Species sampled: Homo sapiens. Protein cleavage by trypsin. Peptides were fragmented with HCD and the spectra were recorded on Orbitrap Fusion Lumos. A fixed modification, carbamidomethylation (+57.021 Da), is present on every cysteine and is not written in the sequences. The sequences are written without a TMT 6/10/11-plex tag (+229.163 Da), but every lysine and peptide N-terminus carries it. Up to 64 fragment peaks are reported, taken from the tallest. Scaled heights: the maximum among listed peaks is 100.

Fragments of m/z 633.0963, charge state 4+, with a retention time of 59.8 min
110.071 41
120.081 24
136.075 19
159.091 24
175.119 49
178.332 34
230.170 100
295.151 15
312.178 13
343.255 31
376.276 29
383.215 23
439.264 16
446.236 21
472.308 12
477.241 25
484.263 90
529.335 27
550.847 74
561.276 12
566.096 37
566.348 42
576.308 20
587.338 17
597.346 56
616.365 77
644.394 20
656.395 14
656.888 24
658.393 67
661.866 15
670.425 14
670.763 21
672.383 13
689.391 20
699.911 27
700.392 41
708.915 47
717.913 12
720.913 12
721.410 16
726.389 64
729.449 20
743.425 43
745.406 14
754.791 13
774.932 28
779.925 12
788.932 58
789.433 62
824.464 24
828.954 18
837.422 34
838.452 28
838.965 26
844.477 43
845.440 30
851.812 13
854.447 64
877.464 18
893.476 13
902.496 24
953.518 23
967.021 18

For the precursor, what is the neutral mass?
2528.356 Da, which is the difference m/z − 1.00728 multiplied by 4.

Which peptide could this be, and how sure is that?
LWSLDNKTCVQEITAHR, firm, 99%

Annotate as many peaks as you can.
immonium H (110.071), immonium W (159.091), y1 (175.119), intact tag (230.170), y2-NH3 (295.151), y2 (312.178), b1 (343.255), y3 (383.215), internal NK (472.308), y4 (484.263), b2 (529.335), internal DNK (587.338), y5 (597.346), b3 (616.365), b7 2+ (658.393), b8-H2O 2+ (699.911), b8 2+ (708.915), y6 (726.389), b4 (729.449), b9-H2O 2+ (779.925), b9 2+ (788.932), b9 2+ 13C (789.433), y7-NH3 (837.422), b5 (844.477), y7 (854.447), b11 2+ (902.496), y8 (953.518), b12 2+ (967.021)

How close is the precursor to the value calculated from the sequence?
Referenced to the computed m/z of 633.0967, the error is -0.6 ppm.

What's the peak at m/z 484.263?
The ion y4 gives the peak at m/z 484.263; it corresponds to the last 4 residues (TAHR), charge 1+.

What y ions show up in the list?
y1, y2, y3, y4, y5, y6, y7 and y8.

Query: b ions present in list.
b1, b2, b3, b4, b5, b7, b8, b9, b11 and b12.